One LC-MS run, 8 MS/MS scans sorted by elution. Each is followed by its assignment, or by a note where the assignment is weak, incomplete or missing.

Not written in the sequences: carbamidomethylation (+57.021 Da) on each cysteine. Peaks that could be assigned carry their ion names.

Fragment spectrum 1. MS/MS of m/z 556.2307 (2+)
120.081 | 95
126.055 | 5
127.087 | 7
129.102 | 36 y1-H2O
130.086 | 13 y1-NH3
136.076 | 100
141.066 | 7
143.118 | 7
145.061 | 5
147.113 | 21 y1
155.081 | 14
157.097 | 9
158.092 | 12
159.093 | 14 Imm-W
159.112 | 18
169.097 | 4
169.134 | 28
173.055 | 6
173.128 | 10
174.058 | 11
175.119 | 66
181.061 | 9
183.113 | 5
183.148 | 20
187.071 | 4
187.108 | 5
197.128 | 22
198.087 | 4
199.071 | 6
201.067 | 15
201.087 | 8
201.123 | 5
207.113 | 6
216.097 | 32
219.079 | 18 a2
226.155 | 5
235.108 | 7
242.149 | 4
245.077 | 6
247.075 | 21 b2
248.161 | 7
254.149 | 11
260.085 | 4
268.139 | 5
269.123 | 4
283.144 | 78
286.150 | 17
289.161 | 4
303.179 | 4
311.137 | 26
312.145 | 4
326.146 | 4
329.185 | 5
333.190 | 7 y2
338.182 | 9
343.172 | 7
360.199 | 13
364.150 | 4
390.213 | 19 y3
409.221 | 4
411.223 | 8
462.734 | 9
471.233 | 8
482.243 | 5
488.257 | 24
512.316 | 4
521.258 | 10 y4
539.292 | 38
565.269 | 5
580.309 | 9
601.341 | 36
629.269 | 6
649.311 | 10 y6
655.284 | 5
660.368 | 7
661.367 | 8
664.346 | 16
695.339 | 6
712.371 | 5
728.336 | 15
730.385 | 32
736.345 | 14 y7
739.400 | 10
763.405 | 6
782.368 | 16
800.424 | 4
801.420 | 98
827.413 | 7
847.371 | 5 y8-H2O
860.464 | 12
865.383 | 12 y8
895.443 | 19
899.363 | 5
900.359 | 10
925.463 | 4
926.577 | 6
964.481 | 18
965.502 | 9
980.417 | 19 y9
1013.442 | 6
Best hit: MDESGAMGWK, 0.90
Modified residues: none
Calculated monoisotopic mass: 1110.4474 Da
Order not shown by the fragments: G5-A6

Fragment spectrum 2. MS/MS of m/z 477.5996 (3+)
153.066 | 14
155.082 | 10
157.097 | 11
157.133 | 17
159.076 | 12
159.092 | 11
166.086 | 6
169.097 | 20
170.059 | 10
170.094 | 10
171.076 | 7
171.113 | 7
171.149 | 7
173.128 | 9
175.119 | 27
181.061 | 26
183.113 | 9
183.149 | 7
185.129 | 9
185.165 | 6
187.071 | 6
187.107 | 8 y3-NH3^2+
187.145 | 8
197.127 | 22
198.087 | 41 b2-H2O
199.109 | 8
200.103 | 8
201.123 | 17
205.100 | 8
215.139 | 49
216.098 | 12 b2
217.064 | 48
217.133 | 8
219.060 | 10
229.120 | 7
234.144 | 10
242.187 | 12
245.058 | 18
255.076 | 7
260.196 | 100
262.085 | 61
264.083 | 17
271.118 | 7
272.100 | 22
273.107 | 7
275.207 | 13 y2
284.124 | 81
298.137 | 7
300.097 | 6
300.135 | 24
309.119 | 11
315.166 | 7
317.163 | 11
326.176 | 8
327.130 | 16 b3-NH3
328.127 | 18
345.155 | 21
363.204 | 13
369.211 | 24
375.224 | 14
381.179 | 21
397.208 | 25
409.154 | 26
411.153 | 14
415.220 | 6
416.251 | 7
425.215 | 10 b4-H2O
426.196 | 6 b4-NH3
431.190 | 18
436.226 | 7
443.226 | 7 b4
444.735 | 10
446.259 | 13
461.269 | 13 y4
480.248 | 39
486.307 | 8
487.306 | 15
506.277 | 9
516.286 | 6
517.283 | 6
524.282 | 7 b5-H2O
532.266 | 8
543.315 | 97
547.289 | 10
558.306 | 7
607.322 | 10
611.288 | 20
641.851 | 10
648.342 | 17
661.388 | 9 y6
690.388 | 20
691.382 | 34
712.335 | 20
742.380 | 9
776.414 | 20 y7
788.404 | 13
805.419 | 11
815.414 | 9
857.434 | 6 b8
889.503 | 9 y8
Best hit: QSQVVIDSIADKK, 0.90
Modified residues: none
Calculated monoisotopic mass: 1429.7777 Da
Order not shown by the fragments: Q1-S2, Q3-V4, A10-D11
Apparently also in the isolation window: ELTMVM(+15.99)SK, 2+, precursor 477.74. Ions: y2 234.144, y3 381.179, y4 480.248, y5 611.288, y6 712.335

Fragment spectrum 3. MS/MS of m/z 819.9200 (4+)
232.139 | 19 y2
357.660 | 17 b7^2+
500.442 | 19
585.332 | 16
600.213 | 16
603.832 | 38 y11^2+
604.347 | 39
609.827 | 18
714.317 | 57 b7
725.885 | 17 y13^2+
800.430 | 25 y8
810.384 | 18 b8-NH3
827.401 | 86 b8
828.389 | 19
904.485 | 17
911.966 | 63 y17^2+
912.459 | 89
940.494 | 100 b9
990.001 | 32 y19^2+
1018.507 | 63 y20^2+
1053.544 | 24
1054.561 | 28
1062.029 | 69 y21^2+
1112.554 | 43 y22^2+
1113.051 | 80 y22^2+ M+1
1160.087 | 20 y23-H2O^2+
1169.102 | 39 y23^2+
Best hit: RAAEGNDLIITSGGVSVGEEDHIRPAVTAEGR, 0.90
Modified residues: none
Calculated monoisotopic mass: 3275.6494 Da
Order not shown by the fragments: R1-D7, G14-V15, S16-E19, E20-D21, H22-R24, P25-E30, G31-R32

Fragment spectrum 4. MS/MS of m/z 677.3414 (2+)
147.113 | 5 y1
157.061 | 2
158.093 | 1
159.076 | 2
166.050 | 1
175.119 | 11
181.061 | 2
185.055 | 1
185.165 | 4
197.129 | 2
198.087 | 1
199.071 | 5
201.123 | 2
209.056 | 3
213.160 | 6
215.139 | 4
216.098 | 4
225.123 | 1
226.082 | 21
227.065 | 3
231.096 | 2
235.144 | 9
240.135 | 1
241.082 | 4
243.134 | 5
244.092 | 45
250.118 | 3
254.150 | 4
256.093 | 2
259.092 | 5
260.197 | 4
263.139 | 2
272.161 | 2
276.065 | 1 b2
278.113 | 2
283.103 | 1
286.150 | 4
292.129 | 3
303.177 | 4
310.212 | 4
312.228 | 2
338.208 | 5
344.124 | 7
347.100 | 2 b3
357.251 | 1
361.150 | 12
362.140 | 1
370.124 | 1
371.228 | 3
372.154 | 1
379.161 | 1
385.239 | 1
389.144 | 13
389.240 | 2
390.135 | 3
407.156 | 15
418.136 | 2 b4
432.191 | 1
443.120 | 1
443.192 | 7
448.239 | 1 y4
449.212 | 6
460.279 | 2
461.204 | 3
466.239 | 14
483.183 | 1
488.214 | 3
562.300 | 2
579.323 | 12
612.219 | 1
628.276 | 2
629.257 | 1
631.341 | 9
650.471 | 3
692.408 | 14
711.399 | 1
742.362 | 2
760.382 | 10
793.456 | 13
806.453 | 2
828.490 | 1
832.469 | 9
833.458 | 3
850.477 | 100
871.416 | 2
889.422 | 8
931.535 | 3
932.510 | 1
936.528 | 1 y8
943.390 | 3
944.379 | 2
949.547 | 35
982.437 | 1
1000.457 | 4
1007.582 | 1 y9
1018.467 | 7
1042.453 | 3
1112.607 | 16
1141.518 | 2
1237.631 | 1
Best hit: DCAAVILYTAEK, 0.90
Modified residues: only the fixed ones
Calculated monoisotopic mass: 1352.6646 Da
Order not shown by the fragments: D1-C2, V5-Y8, T9-E11

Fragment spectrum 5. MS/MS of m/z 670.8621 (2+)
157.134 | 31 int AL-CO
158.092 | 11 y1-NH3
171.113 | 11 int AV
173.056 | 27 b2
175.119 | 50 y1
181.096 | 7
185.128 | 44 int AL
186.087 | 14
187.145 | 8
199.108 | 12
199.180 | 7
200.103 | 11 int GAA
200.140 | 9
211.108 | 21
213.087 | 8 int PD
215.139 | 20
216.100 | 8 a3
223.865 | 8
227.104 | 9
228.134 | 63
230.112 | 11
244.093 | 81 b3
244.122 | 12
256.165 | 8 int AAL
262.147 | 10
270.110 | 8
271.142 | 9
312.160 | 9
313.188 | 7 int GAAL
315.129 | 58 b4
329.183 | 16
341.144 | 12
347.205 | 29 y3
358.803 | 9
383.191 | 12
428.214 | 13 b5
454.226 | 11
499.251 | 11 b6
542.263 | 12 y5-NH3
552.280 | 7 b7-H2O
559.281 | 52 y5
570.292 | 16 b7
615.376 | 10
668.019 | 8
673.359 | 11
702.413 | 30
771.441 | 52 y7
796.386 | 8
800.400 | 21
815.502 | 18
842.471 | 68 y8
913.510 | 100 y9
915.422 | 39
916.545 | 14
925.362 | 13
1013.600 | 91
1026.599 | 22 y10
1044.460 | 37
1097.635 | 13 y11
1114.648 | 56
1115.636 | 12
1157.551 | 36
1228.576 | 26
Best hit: DGAALAAVLPDTAR, 0.99
Modified residues: none
Calculated monoisotopic mass: 1339.7096 Da
Order not shown by the fragments: D1-G2, V8-L9, P10-D11, T12-A13
Apparently also in the isolation window: VQTPTLSIVVER, 2+, precursor 671.39. Ions: b2 228.134, b3 329.183, y6 702.413, y7 815.502, y8 916.545, y9 1013.600, y10 1114.648

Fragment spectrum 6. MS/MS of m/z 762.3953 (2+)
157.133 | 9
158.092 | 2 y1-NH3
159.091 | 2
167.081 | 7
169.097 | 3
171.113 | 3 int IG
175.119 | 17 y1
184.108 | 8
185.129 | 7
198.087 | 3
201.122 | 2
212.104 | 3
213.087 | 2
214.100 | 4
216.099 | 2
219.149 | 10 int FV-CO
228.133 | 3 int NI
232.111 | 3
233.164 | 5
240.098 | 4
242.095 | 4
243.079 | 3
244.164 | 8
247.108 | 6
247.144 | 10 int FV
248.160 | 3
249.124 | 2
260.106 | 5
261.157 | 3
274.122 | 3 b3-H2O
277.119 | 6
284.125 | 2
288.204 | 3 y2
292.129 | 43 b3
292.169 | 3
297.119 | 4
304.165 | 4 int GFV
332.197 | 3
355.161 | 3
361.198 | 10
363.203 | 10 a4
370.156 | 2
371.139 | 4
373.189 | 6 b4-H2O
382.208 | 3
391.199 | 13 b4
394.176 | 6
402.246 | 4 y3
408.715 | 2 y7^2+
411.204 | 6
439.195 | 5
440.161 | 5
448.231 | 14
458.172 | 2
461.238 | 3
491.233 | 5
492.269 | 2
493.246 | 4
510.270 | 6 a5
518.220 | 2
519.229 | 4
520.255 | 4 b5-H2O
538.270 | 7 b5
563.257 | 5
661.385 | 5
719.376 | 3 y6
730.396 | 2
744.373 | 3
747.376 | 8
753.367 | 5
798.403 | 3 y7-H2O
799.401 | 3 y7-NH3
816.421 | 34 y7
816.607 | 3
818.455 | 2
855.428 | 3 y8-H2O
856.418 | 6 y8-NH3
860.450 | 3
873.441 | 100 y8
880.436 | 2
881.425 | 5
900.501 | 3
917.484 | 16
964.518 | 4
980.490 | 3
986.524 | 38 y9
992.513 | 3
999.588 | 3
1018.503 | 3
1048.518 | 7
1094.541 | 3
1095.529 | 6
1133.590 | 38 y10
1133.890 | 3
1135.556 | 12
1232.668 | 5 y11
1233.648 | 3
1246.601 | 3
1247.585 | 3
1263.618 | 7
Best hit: SGFVFIGPTSENIR, 0.99
Modified residues: none
Calculated monoisotopic mass: 1522.7780 Da
Order not shown by the fragments: S1-F3, T9-E11

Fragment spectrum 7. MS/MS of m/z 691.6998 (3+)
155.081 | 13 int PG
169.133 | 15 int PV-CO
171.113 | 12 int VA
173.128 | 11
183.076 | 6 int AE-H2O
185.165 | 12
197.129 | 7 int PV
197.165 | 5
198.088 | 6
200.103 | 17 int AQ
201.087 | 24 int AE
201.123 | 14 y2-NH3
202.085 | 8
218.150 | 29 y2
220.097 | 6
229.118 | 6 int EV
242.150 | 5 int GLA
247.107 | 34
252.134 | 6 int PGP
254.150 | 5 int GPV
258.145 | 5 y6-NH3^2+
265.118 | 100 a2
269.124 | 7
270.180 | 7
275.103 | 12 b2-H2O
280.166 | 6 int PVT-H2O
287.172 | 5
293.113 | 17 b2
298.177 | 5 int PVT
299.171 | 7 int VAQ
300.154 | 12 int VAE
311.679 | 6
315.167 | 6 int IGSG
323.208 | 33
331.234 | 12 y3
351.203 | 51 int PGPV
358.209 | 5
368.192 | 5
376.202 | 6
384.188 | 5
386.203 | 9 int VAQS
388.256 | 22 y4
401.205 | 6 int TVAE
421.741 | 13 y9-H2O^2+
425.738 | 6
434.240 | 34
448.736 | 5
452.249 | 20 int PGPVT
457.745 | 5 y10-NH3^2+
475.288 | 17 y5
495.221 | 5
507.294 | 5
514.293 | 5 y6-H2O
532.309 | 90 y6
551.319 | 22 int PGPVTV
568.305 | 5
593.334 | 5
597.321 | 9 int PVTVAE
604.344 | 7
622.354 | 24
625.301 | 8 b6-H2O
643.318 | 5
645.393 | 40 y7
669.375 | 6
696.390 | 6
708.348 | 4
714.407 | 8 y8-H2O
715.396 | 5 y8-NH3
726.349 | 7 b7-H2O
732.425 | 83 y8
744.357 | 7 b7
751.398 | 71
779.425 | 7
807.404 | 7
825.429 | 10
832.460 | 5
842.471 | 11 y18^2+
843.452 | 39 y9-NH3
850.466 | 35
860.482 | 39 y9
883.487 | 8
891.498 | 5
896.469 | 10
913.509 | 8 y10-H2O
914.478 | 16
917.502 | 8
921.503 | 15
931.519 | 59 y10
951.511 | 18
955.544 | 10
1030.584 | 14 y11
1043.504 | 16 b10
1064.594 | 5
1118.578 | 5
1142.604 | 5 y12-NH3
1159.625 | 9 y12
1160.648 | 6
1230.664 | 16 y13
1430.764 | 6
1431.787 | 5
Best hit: EYPGPVTVAEVAQSIGSGLAK, 0.99
Modified residues: none
Calculated monoisotopic mass: 2072.0790 Da
Order not shown by the fragments: E1-Y2, G4-T7, A20-K21

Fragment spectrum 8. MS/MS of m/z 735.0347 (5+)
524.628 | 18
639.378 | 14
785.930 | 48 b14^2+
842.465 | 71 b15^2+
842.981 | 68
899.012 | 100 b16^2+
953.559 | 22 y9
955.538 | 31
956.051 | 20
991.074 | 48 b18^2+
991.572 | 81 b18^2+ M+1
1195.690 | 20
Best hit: TASAPTRRSPFVLWIIIAIVAAAAGALVAHFALAPK, 0.60 or another sequence or form, 0.40

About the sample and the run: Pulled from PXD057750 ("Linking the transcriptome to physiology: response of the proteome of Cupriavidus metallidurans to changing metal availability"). The sample material stems from Cupriavidus metallidurans CH34. Recorded for this sample: medium: Tris-buffered mineral salt medium with sodium gluconate. Digestion of the proteins employed trypsin. The instrument in this experiment was Orbitrap Exploris 480; ions were fragmented by HCD.